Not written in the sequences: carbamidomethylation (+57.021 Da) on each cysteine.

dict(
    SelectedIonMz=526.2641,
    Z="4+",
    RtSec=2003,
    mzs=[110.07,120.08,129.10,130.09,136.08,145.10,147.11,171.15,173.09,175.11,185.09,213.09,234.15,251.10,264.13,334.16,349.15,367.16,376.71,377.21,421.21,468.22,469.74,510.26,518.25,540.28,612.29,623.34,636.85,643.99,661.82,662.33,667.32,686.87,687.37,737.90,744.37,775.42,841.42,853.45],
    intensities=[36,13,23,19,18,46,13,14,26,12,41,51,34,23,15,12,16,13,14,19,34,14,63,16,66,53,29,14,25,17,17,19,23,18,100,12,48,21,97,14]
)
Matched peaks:
ion	m/z
immonium H	110.07
immonium F	120.08
y1-H2O	129.10
y1-NH3	130.09
immonium Y	136.08
a2	145.10
y1	147.11
b2	173.09
y2	234.15
b6++	334.16
int. AYN	349.15
y4	510.26
y10++	612.29
y5	623.34
y16+++	643.99
y11++	661.82
y11++ M+1	662.33
b6	667.32
Interpretation: TANKDHLVN[+0.9840]AYNHLFESK
Certainty: low
Not ruled out: TANKDHLVNAYN[+0.9840]HLFESK, very low
The peaks do not settle the modification site.
Taxon: Mus musculus

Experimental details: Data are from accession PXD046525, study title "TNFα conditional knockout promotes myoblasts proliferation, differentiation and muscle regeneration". This one is from Mus musculus. Sample conditions: material: primary myoblasts; genotype: floxed control (Tnf flox); time: 2 days differentiation; extract: nuclear protein fraction. The sample was digested using trypsin. These are HCD spectra acquired on Orbitrap Exploris 480.